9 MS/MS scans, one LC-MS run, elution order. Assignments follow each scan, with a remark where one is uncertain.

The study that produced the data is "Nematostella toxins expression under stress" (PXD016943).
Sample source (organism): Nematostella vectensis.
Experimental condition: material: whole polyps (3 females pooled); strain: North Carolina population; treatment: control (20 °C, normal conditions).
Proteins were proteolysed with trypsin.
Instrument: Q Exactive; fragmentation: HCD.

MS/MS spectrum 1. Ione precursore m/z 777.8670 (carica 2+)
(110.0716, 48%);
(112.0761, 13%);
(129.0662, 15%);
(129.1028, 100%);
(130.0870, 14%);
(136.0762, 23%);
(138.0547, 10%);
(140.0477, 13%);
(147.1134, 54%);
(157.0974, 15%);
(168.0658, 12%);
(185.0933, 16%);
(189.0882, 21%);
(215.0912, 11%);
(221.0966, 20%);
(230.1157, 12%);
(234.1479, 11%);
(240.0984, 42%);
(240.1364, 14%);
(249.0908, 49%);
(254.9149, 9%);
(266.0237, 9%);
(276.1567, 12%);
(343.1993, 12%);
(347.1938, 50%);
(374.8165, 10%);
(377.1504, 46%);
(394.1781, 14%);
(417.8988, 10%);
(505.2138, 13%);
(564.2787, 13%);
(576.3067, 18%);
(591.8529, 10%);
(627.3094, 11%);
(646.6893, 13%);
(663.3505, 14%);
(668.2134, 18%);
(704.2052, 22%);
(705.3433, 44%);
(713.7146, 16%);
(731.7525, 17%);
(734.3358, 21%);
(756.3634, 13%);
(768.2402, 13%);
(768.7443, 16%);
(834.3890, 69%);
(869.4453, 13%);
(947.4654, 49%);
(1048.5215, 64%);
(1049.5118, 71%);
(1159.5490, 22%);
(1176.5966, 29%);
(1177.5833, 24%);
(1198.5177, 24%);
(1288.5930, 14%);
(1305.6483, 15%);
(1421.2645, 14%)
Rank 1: M[Oxidation]TQQTLEETQAEK picked at isotope +2
P(correct): 0.95
Competing matches: none in contention
Elemental formula: C62H105N17O27S | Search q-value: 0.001 | Stretches of unproven order: M1-T2, T9-Q10
Fragment matches: {"129.10": "y1-H2O", "834.39": "y7", "1048.52": "y9", "147.11": "y1", "347.19": "y3", "947.47": "y8", "249.09": "b2", "377.15": "b3", "705.34": "y6", "1159.55": "y10-NH3", "221.10": "a2", "576.31": "y5", "185.09": "b2-CH4SO", "130.09": "y1-NH3", "505.21": "b4", "276.16": "y2", "343.20": "internal QTL", "230.12": "internal TQ"}

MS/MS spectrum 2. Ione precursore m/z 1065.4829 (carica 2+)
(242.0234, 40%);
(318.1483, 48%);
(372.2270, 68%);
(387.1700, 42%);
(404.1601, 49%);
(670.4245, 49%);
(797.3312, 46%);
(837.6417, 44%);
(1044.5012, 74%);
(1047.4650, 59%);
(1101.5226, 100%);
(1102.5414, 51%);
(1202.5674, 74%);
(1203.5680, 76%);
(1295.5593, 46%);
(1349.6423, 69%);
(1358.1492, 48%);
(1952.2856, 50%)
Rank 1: GSGDTFSQFTGPSTDHTTGTK picked at isotope +1
P(correct): 0.60
Competing matches: another sequence or form [0.40]
Fragment matches: {"1101.52": "y11", "1203.57": "y12 isotope", "1044.50": "y10", "1202.57": "y12", "1349.64": "y13"}

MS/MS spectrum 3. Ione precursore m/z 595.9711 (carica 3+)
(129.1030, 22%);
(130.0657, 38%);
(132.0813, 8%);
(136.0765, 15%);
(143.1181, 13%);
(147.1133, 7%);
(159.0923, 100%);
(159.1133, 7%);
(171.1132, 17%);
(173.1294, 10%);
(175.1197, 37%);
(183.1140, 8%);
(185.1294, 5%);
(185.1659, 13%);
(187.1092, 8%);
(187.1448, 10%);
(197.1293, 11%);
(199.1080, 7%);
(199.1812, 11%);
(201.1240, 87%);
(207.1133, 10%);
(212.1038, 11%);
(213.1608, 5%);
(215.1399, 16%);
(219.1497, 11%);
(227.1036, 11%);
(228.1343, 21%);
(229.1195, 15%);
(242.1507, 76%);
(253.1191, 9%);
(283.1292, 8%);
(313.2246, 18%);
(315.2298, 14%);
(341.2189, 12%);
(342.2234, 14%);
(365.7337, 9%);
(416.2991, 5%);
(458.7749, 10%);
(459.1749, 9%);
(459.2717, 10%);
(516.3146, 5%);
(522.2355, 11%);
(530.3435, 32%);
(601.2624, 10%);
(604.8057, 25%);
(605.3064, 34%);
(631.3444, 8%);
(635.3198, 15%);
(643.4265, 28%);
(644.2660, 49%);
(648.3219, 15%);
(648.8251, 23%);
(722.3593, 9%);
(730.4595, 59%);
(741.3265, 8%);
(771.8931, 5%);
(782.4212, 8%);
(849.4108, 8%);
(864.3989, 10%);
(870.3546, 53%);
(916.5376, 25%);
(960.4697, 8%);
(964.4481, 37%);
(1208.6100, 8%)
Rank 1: [Carbamyl]-AEREDPEWSLNIKR
P(correct): 0.70
Competing matches: another sequence or form [0.30]
Fragment matches: {"159.09": "Imm-W", "730.46": "y6", "870.35": "b7", "644.27": "b5", "175.12": "y1", "530.34": "y4", "643.43": "y5", "916.54": "y7", "341.22": "internal LNI", "458.77": "y7 2+", "365.73": "y6 2+", "416.30": "y3"}

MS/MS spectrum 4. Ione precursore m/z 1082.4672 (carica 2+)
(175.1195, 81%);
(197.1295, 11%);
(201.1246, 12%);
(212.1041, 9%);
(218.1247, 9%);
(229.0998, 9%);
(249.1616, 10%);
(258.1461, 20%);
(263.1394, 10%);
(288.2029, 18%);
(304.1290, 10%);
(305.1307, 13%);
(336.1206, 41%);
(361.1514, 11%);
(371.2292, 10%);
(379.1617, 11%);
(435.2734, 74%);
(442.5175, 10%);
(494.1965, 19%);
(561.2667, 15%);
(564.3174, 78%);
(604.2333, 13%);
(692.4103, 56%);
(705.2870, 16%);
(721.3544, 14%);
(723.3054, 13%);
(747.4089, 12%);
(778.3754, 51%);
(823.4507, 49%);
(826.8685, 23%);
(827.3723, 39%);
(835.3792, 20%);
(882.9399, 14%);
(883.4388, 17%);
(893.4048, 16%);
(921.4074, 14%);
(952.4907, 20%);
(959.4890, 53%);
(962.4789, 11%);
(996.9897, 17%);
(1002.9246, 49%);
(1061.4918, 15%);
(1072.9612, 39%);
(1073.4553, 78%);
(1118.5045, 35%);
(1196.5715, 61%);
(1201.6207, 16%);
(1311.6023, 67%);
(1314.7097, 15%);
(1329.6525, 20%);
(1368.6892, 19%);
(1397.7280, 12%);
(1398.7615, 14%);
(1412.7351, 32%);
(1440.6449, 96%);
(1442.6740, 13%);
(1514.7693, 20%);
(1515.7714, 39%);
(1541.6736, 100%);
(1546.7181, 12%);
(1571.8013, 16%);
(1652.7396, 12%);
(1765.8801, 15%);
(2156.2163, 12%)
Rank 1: GTYGDQTEDDEEMKEFLR picked at isotope +1
P(correct): 0.99
Competing matches: none in contention
Elemental formula: C90H135N23O37S | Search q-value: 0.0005 | Stretches of unproven order: G1-T2, D10-E11
Fragment matches: {"1541.67": "y12", "1440.64": "y11", "175.12": "y1", "1073.46": "precursor-NH3 2+", "564.32": "y4", "435.27": "y3", "1311.60": "y10", "1196.57": "y9", "692.41": "y5", "823.45": "y6", "1002.92": "y16 2+", "336.12": "internal YGD", "1072.96": "precursor-H2O 2+", "827.37": "y13-NH3 2+ isotope", "826.87": "y13-NH3 2+", "835.38": "y13 2+", "952.49": "y7", "258.15": "internal KE", "494.20": "b5", "288.20": "y2", "705.29": "b7-H2O", "921.41": "y15 2+", "723.31": "b7", "604.23": "b6-H2O", "1652.74": "y13-NH3", "361.15": "b4-H2O", "379.16": "b4", "304.13": "b3-H2O"}

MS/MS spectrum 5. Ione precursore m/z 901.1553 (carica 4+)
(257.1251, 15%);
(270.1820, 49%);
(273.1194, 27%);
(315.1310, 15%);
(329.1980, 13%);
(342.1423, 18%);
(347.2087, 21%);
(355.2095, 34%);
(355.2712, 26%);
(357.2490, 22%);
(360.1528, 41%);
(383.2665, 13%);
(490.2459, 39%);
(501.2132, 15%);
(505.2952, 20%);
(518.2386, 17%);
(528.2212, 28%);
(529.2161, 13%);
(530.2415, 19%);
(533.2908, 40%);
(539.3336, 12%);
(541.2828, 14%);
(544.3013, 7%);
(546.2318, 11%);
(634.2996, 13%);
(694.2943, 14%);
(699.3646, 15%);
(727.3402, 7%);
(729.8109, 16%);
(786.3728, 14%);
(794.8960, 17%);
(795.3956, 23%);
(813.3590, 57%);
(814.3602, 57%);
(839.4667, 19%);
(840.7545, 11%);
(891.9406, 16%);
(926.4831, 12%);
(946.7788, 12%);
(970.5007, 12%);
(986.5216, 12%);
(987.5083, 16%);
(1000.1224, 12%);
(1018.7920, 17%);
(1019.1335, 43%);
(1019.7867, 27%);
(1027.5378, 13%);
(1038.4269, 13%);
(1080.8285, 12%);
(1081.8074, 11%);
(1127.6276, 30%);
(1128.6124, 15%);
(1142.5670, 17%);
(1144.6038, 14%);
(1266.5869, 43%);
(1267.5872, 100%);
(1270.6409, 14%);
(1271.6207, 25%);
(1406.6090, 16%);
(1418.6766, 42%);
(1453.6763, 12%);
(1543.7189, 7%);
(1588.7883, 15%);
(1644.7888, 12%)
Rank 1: TGNSWGC[Carbamidomethyl]DSDGC[Carbamidomethyl]GLGHGPQEHFVNC[Carbamidomethyl]ADITIIPK picked at isotope +2
P(correct): 0.50
Competing matches: TGNSWGC[Carbamidomethyl]DSDGC[Carbamidomethyl]GLGHGPQ[Deamidated]EHFVNC[Carbamidomethyl]ADITIIPK picked at isotope +1 [0.05]; another sequence or form [0.45]
The 1 Da shift has two readings: isotope or deamidation.
Fragment matches (best match): {"1019.13": "y28 3+ isotope", "360.15": "b4", "528.22": "b5-H2O", "273.12": "b3", "357.25": "y3", "342.14": "b4-H2O", "518.24": "a5", "1018.79": "y28 3+", "1144.60": "y10", "1080.83": "y29 3+", "840.75": "y23 3+", "546.23": "b5"}

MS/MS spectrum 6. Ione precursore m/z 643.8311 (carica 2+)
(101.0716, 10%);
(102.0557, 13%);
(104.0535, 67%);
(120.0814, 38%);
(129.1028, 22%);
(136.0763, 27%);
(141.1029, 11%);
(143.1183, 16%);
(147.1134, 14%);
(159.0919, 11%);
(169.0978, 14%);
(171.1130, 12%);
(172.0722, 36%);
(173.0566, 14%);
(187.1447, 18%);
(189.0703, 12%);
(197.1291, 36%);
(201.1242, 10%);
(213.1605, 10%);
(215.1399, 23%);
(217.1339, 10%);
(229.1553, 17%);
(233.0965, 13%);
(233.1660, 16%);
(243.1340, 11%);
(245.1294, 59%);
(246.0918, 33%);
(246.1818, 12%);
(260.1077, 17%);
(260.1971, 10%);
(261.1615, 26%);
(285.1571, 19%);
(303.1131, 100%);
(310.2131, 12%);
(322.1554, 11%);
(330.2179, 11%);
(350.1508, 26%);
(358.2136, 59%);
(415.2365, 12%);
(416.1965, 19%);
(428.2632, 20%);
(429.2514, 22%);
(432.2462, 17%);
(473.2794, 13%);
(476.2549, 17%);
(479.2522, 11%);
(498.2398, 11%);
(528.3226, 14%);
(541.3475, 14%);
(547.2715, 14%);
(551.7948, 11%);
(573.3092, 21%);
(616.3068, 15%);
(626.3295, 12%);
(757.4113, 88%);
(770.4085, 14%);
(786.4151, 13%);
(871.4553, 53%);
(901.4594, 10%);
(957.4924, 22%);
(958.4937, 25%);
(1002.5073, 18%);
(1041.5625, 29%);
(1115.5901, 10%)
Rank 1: [Carbamyl]-AMGLNPIDGEVK
P(correct): 0.85
Competing matches: another sequence or form [0.15]
Elemental formula: C54H91N15O19S | Precursor mass error: +10.9 ppm | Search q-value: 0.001 | Stretches of unproven order: A1-M2, P6-I7, G9-E10
Fragment matches: {"303.11": "b3", "757.41": "y7", "104.05": "Imm-M", "871.46": "y8", "246.09": "b2", "1041.56": "y10", "129.10": "y1-H2O", "416.20": "b4", "285.16": "internal GLN", "432.25": "y4", "229.16": "y2-NH3", "147.11": "y1", "547.27": "y5", "102.06": "Imm-E", "246.18": "y2"}

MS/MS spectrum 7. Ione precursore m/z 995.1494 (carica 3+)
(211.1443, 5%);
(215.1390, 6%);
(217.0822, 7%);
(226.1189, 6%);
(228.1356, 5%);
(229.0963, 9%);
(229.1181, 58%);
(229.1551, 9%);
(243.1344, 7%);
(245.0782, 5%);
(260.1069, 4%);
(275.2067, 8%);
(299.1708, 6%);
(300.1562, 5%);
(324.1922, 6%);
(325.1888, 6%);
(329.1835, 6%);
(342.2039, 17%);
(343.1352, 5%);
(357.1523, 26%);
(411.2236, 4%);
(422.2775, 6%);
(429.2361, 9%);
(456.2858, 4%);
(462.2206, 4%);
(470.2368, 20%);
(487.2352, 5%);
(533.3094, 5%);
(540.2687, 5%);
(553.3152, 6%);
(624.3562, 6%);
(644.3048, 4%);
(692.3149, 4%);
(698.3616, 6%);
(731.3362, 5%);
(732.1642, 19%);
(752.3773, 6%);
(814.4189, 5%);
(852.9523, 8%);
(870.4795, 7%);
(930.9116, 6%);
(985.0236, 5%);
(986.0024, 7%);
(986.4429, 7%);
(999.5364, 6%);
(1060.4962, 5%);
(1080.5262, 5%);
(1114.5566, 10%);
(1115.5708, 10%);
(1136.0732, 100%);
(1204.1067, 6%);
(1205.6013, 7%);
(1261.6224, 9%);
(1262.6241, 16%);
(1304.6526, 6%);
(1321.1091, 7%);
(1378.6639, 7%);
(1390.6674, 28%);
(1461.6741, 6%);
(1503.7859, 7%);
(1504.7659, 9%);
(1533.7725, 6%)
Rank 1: EVISEYDKDQNGTIEFDEFVAMFKK picked at isotope +1
P(correct): 0.98
Competing matches: none in contention
Elemental formula: C134H200N30O45S | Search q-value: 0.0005 | Stretches of unproven order: E1-V2, E5-T13, F19-V20
Fragment matches: {"229.12": "b2", "1390.67": "y11", "342.20": "b3", "1262.62": "y10 isotope", "1114.56": "y9", "1261.62": "y10", "429.24": "b4", "275.21": "y2", "1321.11": "y22 2+", "870.48": "y7", "1461.67": "b13-H2O", "999.54": "y8", "422.28": "y3", "553.32": "y4", "624.36": "y5", "324.19": "b3-H2O", "752.38": "y12 2+", "540.27": "b5-H2O", "731.34": "b13-H2O 2+", "411.22": "b4-H2O"}

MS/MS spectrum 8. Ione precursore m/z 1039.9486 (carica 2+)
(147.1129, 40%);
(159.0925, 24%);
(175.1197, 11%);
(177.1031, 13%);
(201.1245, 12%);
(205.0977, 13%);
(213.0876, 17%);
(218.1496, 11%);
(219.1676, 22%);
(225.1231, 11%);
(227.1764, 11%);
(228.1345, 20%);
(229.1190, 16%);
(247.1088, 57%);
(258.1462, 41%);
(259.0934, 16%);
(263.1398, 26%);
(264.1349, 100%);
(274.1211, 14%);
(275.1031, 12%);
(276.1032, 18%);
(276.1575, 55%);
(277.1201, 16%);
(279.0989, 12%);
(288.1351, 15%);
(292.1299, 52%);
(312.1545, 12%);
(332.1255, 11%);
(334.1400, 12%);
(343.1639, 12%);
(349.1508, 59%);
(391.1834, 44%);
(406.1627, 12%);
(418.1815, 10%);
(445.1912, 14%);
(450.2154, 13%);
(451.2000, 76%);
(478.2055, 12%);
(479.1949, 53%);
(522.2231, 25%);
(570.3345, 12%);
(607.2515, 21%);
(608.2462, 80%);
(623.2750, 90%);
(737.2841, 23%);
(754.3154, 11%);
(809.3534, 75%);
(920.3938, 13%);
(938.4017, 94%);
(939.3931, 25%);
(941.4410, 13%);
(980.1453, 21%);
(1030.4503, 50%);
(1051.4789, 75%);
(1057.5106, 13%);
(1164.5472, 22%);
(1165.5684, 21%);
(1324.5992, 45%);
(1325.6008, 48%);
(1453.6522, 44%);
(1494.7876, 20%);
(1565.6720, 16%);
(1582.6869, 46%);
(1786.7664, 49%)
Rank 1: QYGFEEC[Carbamidomethyl]IIEWTMDEK picked at isotope +1
P(correct): 0.90
Competing matches: none in contention
Elemental formula: C92H132N20O31S2 | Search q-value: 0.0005 | Stretches of unproven order: Q1-Y2
Fragment matches: {"264.13": "a2", "938.40": "y7", "623.28": "y5", "608.25": "b5-NH3", "809.35": "y6", "1051.48": "y8", "349.15": "b3", "276.16": "y2", "479.19": "b4-NH3", "292.13": "b2", "1030.45": "precursor-H2O 2+", "1786.77": "y14", "1325.60": "y10 isotope", "1582.69": "y12", "1324.60": "y10", "1453.65": "y11", "391.18": "y3", "258.15": "y2-H2O", "147.11": "y1", "522.22": "y4", "159.09": "Imm-W", "737.28": "b6-NH3", "1164.55": "y9", "607.25": "b5-H2O", "277.12": "internal FE", "259.09": "internal EE", "1565.67": "y12-NH3", "288.14": "internal WT", "274.12": "b2-H2O", "177.10": "internal GF-CO", "920.39": "y7-H2O", "205.10": "internal GF", "334.14": "internal GFE", "275.10": "b2-NH3", "406.16": "internal FEE", "478.21": "b4-H2O", "332.13": "b3-NH3", "754.32": "b6", "227.18": "internal II"}

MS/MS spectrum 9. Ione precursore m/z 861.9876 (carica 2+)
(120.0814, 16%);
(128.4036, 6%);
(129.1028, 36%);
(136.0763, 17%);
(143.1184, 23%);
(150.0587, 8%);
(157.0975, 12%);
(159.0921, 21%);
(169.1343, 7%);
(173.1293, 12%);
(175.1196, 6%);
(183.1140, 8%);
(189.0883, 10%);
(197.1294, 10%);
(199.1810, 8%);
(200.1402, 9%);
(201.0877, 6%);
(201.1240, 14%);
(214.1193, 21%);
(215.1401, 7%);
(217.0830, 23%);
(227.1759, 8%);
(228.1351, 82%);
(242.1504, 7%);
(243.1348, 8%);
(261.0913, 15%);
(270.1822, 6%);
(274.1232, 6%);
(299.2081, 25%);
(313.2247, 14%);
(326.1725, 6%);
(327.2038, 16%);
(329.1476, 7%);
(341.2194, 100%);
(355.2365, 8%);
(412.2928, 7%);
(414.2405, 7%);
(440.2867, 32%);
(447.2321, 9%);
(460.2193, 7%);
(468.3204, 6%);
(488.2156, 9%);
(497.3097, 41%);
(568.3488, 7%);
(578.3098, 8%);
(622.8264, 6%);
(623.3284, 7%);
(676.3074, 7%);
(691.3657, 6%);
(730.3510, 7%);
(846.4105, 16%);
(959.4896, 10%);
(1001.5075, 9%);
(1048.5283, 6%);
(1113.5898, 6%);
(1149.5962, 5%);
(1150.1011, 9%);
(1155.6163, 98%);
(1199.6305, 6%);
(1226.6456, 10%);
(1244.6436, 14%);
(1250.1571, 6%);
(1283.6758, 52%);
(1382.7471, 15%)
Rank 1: [Carbamyl]-ALLVGAPVIGLNDSGGAR
P(correct): 0.90
Competing matches: none in contention
Elemental formula: C74H127N23O24 | Precursor mass error: +10.6 ppm | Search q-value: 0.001 | Stretches of unproven order: A1-L2, P7-V8, G10-L11, N12-D13, S14-A17
Fragment matches: {"341.22": "b3", "1155.62": "y12", "228.14": "b2", "1283.68": "y14", "497.31": "b5", "129.10": "internal VG-CO", "440.29": "b4", "846.41": "y9", "1382.75": "y15", "313.22": "a3", "157.10": "internal VG", "1226.65": "y13", "197.13": "internal PV", "959.49": "y10", "200.14": "a2", "447.23": "y5", "227.18": "internal LL", "578.31": "y12 2+", "199.18": "internal LL-CO", "568.35": "b6", "412.29": "a4", "169.13": "internal PV-CO", "676.31": "y7", "270.18": "internal LVG", "175.12": "y1"}